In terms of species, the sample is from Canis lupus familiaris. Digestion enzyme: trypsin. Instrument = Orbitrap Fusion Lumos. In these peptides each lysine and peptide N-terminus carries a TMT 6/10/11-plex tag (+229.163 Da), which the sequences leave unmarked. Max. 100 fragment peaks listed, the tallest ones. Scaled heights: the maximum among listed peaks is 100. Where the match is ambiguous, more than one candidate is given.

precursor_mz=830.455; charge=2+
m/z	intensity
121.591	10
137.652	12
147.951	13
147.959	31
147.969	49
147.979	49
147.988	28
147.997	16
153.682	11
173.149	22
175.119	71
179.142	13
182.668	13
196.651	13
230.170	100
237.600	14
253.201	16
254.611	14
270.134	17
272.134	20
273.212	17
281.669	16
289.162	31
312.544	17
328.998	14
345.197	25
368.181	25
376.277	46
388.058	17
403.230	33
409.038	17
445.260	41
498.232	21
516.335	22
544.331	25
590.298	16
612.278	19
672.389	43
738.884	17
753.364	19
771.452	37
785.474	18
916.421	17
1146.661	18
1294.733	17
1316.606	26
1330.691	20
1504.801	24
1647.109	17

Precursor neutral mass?
Computed: 1658.895 Da. Method: (m/z − 1.00728) × 2.

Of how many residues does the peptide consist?
12 residues.

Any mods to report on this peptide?
None.

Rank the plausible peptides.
{"TNVQVIFNPENR": "firm"}

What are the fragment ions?
175.119  y1+
230.170  tag ion
272.134  y2-NH3+
289.162  y2+
445.260  b2+
498.232  y4-NH3+
516.335  a3+
544.331  b3+
612.278  y5-NH3+
672.389  b4+
771.452  b5+

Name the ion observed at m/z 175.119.
The signal at m/z 175.119 is annotated y1+: the last residue (R), charge 1+.

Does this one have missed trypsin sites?
Missed cleavages: none.

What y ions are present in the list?
y1 and y2.